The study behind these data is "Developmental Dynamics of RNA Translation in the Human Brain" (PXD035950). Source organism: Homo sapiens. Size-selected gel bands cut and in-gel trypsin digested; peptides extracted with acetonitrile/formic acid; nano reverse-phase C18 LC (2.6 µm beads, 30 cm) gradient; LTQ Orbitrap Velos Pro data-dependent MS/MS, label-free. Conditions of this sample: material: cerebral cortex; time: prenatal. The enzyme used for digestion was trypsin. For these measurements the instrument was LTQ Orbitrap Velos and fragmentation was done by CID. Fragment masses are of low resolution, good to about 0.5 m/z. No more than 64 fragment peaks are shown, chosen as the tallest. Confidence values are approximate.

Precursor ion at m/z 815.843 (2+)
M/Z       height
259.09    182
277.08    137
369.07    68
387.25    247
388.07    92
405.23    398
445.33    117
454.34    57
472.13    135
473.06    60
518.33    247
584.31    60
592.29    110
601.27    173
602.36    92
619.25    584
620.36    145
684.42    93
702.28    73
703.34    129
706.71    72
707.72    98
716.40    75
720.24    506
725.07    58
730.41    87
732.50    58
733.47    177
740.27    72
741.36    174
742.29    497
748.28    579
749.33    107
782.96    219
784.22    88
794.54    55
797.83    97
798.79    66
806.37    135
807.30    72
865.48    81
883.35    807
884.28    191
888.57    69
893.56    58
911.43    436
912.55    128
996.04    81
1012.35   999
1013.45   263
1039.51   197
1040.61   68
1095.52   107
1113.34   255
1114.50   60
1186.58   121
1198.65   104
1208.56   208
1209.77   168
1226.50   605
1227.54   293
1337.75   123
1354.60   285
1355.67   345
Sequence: SDLEM[Oxidation]QYETLQEE
Confidence: confident
Competing matches: none found
Mods: oxidation on M5
Share of listed intensity explained: 68%
Cleavages seen: 8 of 12
Protein match: Keratin, type I cytoskeletal 9 (KRT9, P35527)
Taxon: Homo sapiens
Termini: one end was not made by the enzyme
Order taken from the database: S1-E4
Interpreted peaks: y2-H2O+ (259.09); y2+ (277.08); y3+ (405.23); b4+ (445.33); y4+ (518.33); b5+ (592.29); y5-H2O+ (601.27); y5+ (619.25); y5+ 13C (620.36); b6-H2O+ (702.28); b6-NH3+ (703.34); b6+ (720.24); y6-H2O+ (730.41); y6+ (748.28); y6+ 13C (749.33); b7+ (883.35); b7+ 13C (884.28); y7+ (911.43); y7+ 13C (912.55); b8+ (1012.35); b8+ 13C (1013.45); y8+ (1039.51); y8+ 13C (1040.61); b9+ (1113.34); b9+ 13C (1114.50); y9+ (1186.58); b10-H2O+ (1208.56); b10+ (1226.50); b10+ 13C (1227.54); b11+ (1354.60)